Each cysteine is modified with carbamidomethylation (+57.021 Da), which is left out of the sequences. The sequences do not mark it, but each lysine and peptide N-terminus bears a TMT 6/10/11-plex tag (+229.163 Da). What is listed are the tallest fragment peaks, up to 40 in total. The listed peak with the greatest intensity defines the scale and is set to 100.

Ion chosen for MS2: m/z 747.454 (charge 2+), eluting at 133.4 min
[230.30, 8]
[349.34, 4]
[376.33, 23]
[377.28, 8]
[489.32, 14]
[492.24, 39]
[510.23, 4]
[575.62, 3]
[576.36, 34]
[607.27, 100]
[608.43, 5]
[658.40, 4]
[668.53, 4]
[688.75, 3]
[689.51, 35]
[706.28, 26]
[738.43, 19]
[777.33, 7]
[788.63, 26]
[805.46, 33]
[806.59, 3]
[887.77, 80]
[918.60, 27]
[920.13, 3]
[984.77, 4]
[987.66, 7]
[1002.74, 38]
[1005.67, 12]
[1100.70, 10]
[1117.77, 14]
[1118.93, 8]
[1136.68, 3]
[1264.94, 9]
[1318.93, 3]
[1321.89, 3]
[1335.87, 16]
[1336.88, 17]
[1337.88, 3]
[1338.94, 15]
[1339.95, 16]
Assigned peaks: 607.27 b3; 887.77 y6; 492.24 b2; 1002.74 y7; 689.51 y4; 576.36 y3; 805.46 b5; 918.60 b6; 706.28 b4; 788.63 y5; 376.33 y1; 738.43 precursor-H2O++; 1117.77 y8; 489.32 y2; 1005.67 b7; 1100.70 b8-H2O or y8-NH3; 1118.93 y8 isotope; 987.66 b7-H2O; 608.43 b3 isotope; 984.77 y7-H2O; 349.34 a1; 806.59 b5 isotope
Match: FDDVVLSLK
Confidence: 99%
Next best: none found
Mods: only the fixed ones
Elemental formula: C64[13C]8H118N12[15N]2O19
Monoisotopic mass: 1492.8907 Da
Bonds covered: 8 of 8
Protein match: Reticulon domain-containing protein (PAPYR_5710, A0ABQ8UGZ4)
Position in protein: 142-150
Species: Paratrimastix pyriformis

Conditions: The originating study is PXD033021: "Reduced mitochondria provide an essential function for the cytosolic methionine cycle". In terms of species, the sample is from Paratrimastix pyriformis. Sample conditions: material: cells; tmt channels: differential centrifugation subcellular fractions (LOPIT). The proteins had been digested by trypsin. The mass spectrometer used was Orbitrap Fusion, with CID as the fragmentation method. Fragments were measured at unit resolution, so match them within 0.5 m/z.